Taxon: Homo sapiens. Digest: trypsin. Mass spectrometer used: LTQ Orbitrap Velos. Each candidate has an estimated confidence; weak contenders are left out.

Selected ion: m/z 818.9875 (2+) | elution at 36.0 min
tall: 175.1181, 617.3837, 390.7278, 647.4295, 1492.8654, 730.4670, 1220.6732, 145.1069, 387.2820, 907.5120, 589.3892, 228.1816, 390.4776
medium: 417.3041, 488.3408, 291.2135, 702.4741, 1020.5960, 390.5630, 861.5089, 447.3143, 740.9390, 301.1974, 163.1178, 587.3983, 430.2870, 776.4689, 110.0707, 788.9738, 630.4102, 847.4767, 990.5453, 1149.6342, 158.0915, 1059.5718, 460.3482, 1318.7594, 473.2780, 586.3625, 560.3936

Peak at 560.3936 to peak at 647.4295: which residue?
Delta = 87.0359; match: serine (S) (residue mass 87.0320).

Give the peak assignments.
y1 175.1181, b3 617.3837, y4 647.4295, b4 730.4670, y9 1220.6732, cleaved tag 145.1069, y6 907.5120, a3 589.3892, b1 417.3041, b2 488.3408, a4 702.4741, y7 1020.5960, b5 861.5089, y2 447.3143, y2-NH3 430.2870, y5 776.4689, b6 990.5453, y8 1149.6342, y1-NH3 158.0915, b7-H2O 1059.5718, a2 460.3482, y3 560.3936

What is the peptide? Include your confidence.
[iTRAQ4plex]-K[iTRAQ4plex]AEIMESIK[iTRAQ4plex]R
Probability correct: 99%
Not ruled out: n/a

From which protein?
Structural maintenance of chromosomes protein 1A (SMC1A, Q14683), residues 500 to 509.